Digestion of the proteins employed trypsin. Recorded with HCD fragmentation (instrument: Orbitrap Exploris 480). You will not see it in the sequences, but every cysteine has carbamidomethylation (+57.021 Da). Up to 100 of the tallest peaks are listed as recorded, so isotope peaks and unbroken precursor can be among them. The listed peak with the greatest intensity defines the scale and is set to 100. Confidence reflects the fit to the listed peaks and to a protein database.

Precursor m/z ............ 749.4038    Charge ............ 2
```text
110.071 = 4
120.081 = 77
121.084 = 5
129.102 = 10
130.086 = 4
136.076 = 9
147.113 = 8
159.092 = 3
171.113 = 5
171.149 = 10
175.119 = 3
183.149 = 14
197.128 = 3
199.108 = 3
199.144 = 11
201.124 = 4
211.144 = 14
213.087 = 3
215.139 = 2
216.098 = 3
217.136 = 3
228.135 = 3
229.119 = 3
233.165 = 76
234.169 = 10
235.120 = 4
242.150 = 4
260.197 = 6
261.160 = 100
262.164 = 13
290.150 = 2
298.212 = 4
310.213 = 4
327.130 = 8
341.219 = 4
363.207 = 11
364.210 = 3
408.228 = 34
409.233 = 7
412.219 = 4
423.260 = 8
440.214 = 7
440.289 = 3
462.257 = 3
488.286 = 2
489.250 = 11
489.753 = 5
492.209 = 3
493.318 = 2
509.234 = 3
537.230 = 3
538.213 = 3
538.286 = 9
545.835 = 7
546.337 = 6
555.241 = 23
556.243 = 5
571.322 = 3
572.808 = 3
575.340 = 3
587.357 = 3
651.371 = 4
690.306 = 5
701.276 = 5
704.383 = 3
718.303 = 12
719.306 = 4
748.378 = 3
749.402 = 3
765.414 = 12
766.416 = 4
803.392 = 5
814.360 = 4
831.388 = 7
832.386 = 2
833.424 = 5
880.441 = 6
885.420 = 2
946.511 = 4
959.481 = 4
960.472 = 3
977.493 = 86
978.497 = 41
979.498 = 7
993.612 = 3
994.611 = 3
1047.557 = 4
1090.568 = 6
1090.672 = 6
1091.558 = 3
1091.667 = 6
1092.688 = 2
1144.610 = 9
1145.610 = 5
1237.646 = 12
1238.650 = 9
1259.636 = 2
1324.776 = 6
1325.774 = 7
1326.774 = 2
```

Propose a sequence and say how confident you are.
FLFIPDNLDYLK (prob. 0.99)

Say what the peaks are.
[(147.113, "y1 +K"), (260.197, "y2 +L"), (423.260, "y3 +Y"), (538.286, "y4 +D"), (651.371, "y5 +L"), (765.414, "y6 +N"), (880.441, "y7 +D"), (977.493, "y8 +P"), (489.250, "y8 2+"), (1090.568, "y9 +I"), (1237.646, "y10 +F"), (261.160, "b2 +FL"), (408.228, "b3 +F"), (129.102, "y1-H2O"), (130.086, "y1-NH3"), (959.481, "y8-H2O"), (960.472, "y8-NH3"), (233.165, "a2"), (749.402, "precursor 2+"), (183.149, "internal IP-CO"), (201.124, "internal LD-CO"), (211.144, "internal IP"), (213.087, "internal PD"), (228.135, "internal NL"), (229.119, "internal LD"), (327.130, "internal PDN"), (440.214, "internal IPDN"), (555.241, "internal PDNLD"), (718.303, "internal PDNLDY"), (120.081, "imm(F)"), (136.076, "imm(Y)"), (121.084, "imm(F) isotope"), (234.169, "a2 isotope"), (262.164, "b2 isotope"), (409.233, "b3 isotope"), (489.753, "y8 2+ isotope"), (556.243, "internal PDNLD isotope"), (719.306, "internal PDNLDY isotope"), (766.416, "y6 isotope"), (978.497, "y8 isotope"), (979.498, "y8 2nd isotope"), (1238.650, "y10 isotope")]

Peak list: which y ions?
y1, y2, y3, y4, y5, y6, y7, y8, y9 and y10.